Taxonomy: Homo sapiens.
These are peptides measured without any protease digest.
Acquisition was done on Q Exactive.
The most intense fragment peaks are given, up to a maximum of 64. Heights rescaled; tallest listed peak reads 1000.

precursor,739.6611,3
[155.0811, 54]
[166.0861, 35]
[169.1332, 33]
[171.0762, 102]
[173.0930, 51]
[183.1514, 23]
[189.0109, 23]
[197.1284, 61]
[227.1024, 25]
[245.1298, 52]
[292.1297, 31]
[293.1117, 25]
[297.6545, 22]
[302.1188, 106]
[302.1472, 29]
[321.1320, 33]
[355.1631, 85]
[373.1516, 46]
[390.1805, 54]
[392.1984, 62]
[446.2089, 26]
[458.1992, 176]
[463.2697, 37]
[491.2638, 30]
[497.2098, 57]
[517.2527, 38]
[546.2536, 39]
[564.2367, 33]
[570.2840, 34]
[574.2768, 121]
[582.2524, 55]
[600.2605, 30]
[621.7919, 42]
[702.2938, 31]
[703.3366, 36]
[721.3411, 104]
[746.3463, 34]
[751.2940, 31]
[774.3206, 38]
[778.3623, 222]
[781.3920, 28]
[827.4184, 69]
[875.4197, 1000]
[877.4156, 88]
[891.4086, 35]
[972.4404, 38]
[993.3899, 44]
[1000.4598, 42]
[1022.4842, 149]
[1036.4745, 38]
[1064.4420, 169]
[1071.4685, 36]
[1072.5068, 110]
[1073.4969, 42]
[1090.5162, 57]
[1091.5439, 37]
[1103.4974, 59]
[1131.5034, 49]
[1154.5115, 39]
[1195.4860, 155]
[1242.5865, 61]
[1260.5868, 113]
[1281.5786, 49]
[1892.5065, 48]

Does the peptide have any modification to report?
Yes, the peptide bears oxidation on M6.

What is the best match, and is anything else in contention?
GREDPM[Oxidation]AYGAMFPGFGGMRPG
Confidence in the match: 0.99

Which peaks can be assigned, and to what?
- y2, 173.0930
- y5, 517.2527
- y6, 574.2768
- y7, 721.3411
- y8, 778.3623
- y9, 875.4197
- y10, 1022.4842
- y13, 1281.5786
- b4, 458.1992
- b6, 702.2938
- b9, 993.3899
- b9++, 497.2098
- b10, 1064.4420
- b11, 1195.4860
- b20++, 1071.4685
- y2-H2O, 155.0811
- int FP, 245.1298
- int AYG, 292.1297
- int FPG, 302.1472

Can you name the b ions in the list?
b4, b6, b9, b10, b11 and b20.